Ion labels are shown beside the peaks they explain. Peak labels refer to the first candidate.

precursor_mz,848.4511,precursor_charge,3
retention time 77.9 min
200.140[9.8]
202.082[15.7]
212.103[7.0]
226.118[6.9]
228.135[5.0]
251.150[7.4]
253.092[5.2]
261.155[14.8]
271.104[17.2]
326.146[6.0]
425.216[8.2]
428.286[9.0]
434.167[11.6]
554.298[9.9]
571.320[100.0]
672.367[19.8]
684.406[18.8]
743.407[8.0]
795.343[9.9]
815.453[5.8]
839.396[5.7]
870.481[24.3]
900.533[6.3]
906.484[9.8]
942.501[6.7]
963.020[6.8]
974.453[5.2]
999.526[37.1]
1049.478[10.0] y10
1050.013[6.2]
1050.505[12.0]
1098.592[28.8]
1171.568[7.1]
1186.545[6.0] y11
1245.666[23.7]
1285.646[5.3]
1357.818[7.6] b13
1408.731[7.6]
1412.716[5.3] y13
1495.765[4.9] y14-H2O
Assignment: SGTSTLRLLTTILHSDGDLTEQGK
Confidence: low
Probably co-isolated: NSSYFVEWIPNNVK/2 at m/z 848.92, with b2 202.08, y5 571.32, y6 684.41, y7 870.48, y8 999.53, y9 1098.59, y10 1245.67, y11 1408.73

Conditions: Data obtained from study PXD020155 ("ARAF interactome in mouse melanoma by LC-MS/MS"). The sample was taken from Mus musculus. Conditions of this sample: strain: NRAS-mutated mouse melanoma cells; material: cultured melanoma cells; medium: HAM F-12 with 10% fetal bovine serum; extract: anti-ARAF immunoprecipitation, on-bead tryptic digest. Proteins were cut into peptides with trypsin. Note that the data were acquired on Q Exactive HF-X with HCD fragmentation.